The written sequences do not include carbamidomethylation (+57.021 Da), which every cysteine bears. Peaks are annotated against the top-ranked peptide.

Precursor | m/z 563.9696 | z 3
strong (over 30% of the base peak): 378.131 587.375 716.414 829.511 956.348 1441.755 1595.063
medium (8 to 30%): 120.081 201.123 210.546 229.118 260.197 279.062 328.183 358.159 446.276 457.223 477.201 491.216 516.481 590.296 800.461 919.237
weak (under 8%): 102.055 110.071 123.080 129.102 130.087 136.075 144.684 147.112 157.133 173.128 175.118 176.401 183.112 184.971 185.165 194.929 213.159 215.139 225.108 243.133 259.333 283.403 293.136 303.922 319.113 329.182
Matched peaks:
716.414	y6
378.131	b3
829.511	y7
587.375	y5
477.201	b4
358.159	LED internal
260.197	y2
229.118	DL internal
328.183	DLV internal
491.216	DM(+31.99)VI internal
201.123	DL-CO internal
279.062	DM(+31.99) internal
215.139	IE-CO internal
129.102	y1-H2O
147.112	y1
213.159	VI internal
185.165	VI-CO internal
243.133	IE internal
130.087	y1-NH3
102.055	Imm-E
Shortlist:
1. VDM(+31.99)VIEAALEDLVLK [0.85]
Mods: dioxidation on M3
Formula: C74H128N16O26S
Theoretical neutral mass: 1688.8906 Da
Precursor error: -2.2 ppm
Cleavages seen: 7 of 14
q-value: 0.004
Protein: 3-hydroxyacyl-CoA dehydrogenase (PPAR00522_LOCUS4198, A0A7S0UTE4)
Position in protein: 387-401
Observed mass: 1688.887 Da
Residues whose order the peaks leave open: V1-M3, I5-A8, D11-V13

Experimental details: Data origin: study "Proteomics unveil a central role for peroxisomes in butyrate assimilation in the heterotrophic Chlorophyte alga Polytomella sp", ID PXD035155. Organism of origin: Polytomella sp. SAG 198.80. Conditions of this sample: strain: SAG 198.80; material: cells; medium: HBP medium with butyrate (1 gC/L); time: exponential growth phase. Proteolytic enzyme: trypsin. MS/MS acquired on Q Exactive HF.